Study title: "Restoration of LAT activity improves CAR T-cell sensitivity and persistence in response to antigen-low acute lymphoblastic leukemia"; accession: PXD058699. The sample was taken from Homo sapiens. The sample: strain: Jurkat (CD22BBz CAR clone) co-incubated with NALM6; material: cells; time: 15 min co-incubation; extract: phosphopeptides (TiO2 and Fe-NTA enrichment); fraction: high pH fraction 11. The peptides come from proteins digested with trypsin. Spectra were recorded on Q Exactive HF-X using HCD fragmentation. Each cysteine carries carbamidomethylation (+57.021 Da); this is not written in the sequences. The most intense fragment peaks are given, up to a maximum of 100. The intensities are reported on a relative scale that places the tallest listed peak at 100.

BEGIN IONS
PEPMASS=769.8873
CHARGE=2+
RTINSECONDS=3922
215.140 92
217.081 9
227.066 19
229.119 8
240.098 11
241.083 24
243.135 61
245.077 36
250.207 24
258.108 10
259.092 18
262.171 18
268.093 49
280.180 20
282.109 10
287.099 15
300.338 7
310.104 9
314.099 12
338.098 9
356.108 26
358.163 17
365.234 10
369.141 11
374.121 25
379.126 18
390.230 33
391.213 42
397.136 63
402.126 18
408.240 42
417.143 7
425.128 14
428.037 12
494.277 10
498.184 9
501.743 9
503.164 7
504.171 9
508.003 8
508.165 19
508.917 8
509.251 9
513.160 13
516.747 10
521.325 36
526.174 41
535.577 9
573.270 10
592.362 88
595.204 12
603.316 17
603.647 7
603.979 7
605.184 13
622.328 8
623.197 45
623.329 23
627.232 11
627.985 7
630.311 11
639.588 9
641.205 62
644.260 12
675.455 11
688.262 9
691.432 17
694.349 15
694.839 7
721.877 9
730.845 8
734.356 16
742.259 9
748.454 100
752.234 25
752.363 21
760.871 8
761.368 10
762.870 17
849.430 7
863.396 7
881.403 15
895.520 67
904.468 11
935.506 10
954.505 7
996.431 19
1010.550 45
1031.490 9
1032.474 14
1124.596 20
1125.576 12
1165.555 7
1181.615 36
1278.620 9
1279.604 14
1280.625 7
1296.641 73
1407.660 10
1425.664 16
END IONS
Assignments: 215.140 = a2 | 217.081 = internal ED-CO | 227.066 = internal ED-H2O | 240.098 = internal QE-H2O | 243.135 = b2 | 245.077 = internal ED | 258.108 = internal QE | 262.171 = y2-H2O | 280.180 = y2 | 287.099 = internal DGN | 358.163 = b3 | 390.230 = y3-H2O | 391.213 = y3-NH3 | 402.126 = internal DGND | 408.240 = y3 | 521.325 = y4 | 592.362 = y5 | 627.232 = b6-NH3 | 644.260 = b6 | 691.432 = y6 | 748.454 = y7 | 761.368 = p-NH3++ | 895.520 = y8 | 1010.550 = y9 | 1124.596 = y10 | 1181.615 = y11 | 1278.620 = y12-H2O | 1279.604 = y12-NH3 | 1296.641 = y12 | 1407.660 = y13-H2O
Proposed sequence: IEDGNDFGVAIQEK[Label:2H(4)] (99%)
Elemental formula: C66H99[2H]4N17O25
Calculated mass: 1537.7562 Da
Precursor error: +2.5 ppm